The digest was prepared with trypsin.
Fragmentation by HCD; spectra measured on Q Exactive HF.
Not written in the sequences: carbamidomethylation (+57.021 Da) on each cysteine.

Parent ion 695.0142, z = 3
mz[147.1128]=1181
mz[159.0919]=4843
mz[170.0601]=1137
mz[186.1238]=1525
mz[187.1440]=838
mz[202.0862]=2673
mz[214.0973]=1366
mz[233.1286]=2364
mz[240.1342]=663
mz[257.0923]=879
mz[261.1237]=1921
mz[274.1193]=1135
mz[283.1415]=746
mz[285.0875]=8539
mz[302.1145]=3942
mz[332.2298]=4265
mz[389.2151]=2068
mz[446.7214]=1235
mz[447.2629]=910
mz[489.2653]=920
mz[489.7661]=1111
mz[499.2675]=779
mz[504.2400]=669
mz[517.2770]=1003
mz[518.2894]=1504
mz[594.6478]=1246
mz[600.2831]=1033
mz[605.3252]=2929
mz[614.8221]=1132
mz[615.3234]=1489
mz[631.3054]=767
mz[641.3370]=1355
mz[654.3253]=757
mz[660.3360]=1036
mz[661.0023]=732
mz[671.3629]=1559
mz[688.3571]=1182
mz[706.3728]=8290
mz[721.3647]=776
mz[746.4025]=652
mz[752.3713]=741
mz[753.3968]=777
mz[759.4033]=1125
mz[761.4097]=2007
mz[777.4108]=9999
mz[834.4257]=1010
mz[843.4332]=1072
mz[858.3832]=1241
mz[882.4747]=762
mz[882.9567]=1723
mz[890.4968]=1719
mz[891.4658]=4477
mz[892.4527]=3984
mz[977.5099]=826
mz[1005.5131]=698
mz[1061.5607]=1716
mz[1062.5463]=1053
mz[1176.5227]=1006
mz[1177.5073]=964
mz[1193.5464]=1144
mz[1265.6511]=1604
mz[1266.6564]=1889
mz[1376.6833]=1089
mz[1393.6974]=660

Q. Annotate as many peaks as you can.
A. 147.1128 is y1; 159.0919 is immonium W; 186.1238 is GK internal; 233.1286 is PY-CO internal; 261.1237 is PY internal; 274.1193 is a2; 302.1145 is b2; 332.2298 is y3; 389.2151 is y8 2+; 447.2629 is y4; 517.2770 is PYKQ internal; 518.2894 is y5; 594.6478 is y17 3+; 605.3252 is y6; 688.3571 is y7-H2O; 706.3728 is y7; 721.3647 is PYKQGF internal; 759.4033 is y8-H2O; 761.4097 is y15 2+; 777.4108 is y8; 834.4257 is y16-NH3 2+; 858.3832 is b7-NH3; 882.9567 is y17-NH3 2+; 890.4968 is y9; 891.4658 is y17 2+; 1061.5607 is y11; 1176.5227 is b10-NH3; 1193.5464 is b10; 1265.6511 is y13; 1266.6564 is y13 M+1; 1376.6833 is y14-NH3; 1393.6974 is y14

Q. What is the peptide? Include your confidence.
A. WDPYKQGFGNIATSADGKK, secure, 99%